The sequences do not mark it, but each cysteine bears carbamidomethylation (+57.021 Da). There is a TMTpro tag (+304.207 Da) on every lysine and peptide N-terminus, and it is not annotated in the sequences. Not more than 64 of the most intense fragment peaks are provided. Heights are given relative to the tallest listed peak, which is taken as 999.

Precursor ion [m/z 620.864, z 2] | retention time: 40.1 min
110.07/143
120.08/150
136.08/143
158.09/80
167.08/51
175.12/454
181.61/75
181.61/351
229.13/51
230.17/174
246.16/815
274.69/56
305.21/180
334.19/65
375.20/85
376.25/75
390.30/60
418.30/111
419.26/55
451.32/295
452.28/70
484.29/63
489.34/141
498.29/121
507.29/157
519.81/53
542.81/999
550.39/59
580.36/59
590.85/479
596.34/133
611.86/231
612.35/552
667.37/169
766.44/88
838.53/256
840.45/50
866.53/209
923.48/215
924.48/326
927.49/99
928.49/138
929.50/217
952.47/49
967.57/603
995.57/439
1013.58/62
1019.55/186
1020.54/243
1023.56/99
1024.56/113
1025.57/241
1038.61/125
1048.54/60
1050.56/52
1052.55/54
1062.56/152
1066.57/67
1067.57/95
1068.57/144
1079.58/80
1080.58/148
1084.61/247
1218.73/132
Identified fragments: y1 at 175.12 | y2 at 246.16 | y3 at 375.20 | b1 at 418.30 | b2 at 489.34 | b5 at 866.53 | b6 at 995.57 | y1-NH3 at 158.09 | y2-NH3 at 229.13 | a1 at 390.30 | a5 at 838.53 | a6 at 967.57 | precursor-H2O²⁺ at 611.86 | precursor-NH3²⁺ at 612.35 | whole tag at 305.21
Peptide call: IALLEEAR plus a sodium ion in place of a proton (+21.982 Da), site not determined (high, 85%)
Measured neutral mass: 1239.713 Da

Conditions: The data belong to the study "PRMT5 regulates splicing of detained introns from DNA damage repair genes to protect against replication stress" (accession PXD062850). organism=Homo sapiens. Digestion enzyme: trypsin. The measurements used Orbitrap Eclipse as the mass spectrometer and HCD for fragmentation.